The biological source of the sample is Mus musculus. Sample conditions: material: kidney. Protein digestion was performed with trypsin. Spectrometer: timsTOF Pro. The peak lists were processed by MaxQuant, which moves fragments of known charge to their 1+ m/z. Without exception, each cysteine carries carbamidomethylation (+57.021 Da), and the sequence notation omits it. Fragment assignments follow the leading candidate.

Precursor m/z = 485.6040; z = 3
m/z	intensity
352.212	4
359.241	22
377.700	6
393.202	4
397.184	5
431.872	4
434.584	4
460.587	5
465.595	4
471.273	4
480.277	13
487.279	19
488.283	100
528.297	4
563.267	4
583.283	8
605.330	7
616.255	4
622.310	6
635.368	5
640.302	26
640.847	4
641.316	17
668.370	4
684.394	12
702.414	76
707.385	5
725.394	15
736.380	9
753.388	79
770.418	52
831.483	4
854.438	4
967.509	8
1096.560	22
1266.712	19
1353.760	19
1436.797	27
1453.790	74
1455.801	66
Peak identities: 488.283 = y(4) | 753.388 = b(8) | 702.414 = y(5) | 640.302 = b(7) | 359.241 = y(3) | 1096.560 = b(10) | 1353.760 = y(12) | 1266.712 = y(11) | 725.394 = a(8) | 480.277 = y(8)(2+) | 684.394 = y(5)-H2O | 967.509 = b(9) | 583.283 = b(6) | 605.330 = b(11)(2+) | 397.184 = b(4) | 640.847 = b(12)(2+) | 471.273 = y(8)-H2O(2+) | 668.370 = y(12)-H2O(2+)
Best hit: TSAHVSGIK[+86.0368]ELAR - very likely, 90%
Theoretical neutral mass: 1453.7889 Da | Backbone bonds with an ion: 11 of 12 | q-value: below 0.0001 | From protein: Cohesin subunit SA-1 (Stag1, Q9D3E6) | Residues: 945-957 | Protein's organism: Mus musculus | Measured neutral mass: 1453.790 Da | Order not shown by the fragments: A3-H4